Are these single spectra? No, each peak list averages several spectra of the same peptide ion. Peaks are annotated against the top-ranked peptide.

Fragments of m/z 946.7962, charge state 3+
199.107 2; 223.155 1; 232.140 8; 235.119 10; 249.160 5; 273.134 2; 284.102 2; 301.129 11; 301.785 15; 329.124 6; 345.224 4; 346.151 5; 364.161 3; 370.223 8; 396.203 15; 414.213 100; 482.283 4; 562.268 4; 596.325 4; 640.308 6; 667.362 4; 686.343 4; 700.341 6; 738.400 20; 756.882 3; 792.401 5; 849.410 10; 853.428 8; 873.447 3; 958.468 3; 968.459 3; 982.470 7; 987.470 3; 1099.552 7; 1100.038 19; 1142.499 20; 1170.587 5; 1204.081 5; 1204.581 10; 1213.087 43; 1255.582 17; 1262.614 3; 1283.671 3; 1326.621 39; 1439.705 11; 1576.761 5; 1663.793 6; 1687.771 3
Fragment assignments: y2 +GR 232.140, y3 +I 345.224, y4 +H 482.283, y5 +N 596.325, y6 +A 667.362, y7 +A 738.400, y8 +D 853.428, y9 +E 982.470, y10 +C[+57.0215] 1142.499, y11 +L 1255.582, y12 +A 1326.621, y13 +I 1439.705, y14 +H 1576.761, y15 +S 1663.793, y20 2+ 1100.038, y22 2+ +PE 1213.087, b3 +IYH 414.213, b5 +PE 640.308, b11 1262.614, b12 2+ +H 700.341, b13 2+ +I 756.882, b14 2+ +A 792.401, y22-H2O 2+ 1204.081, y22-NH3 2+ 1204.581, b3-H2O 396.203, a2 249.160, HP internal 235.119, YH-CO internal 273.134, YH internal 301.129, HPE-H2O internal 346.151, HPE internal 364.161
Candidates:
1. IYHPEPLTSHSHIALC[+57.0215]EDAANHIGR (confidence 0.99)
Modified residues: carbamidomethylation on C16 | Theoretical neutral mass: 2837.3667 Da | Protein match: Ribosomal RNA small subunit methyltransferase E (rsmE, P0AGL7) | Residues: 6-30 | Taxon: Escherichia coli | Order not fixed by the main ion series: I1-H3, P4-E5, P6-H10, G24-R25

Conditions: Species sampled: Escherichia coli. MS/MS fragmentation: HCD.